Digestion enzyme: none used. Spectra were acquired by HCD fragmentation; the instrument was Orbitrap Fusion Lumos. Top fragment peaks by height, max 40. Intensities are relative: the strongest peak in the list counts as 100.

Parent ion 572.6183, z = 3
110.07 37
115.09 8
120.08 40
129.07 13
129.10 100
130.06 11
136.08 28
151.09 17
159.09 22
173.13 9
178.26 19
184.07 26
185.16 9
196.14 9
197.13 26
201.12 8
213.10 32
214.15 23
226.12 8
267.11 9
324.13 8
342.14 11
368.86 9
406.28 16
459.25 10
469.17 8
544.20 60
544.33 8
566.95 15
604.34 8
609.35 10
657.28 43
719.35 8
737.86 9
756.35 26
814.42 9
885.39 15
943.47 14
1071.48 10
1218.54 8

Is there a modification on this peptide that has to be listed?
No, there is none to report.

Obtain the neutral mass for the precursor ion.
It is 1714.833 Da, since (m/z − 1.00728) × 3 gives that value.

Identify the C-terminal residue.
The residue is glycine (G).

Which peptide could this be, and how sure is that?
QIGAKFWEVISDEHG
Confidence in the match: near certain, 99%

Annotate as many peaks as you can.
immonium H	110.07
immonium F	120.08
internal GA	129.07
immonium W	159.09
internal IS-CO	173.13
internal IS	201.12
y2	213.10
a2	214.15
internal EH	267.11
y3-H2O	324.13
y3	342.14
internal SDEH	469.17
y5	544.20
prec-NH3+++	566.95
y6	657.28
y13++	737.86
y7	756.35
b7-NH3	814.42
y8	885.39
y9	1071.48
y10	1218.54

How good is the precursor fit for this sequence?
Theoretical m/z 572.6178; mass error +0.9 ppm.

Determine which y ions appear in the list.
y2, y3, y5, y6, y7, y8, y9, y10 and y13.

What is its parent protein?
Tubulin beta-3 chain (TUBB3, Q13509), residues 15 to 29; the same sequence is also encoded elsewhere (other genes: 5).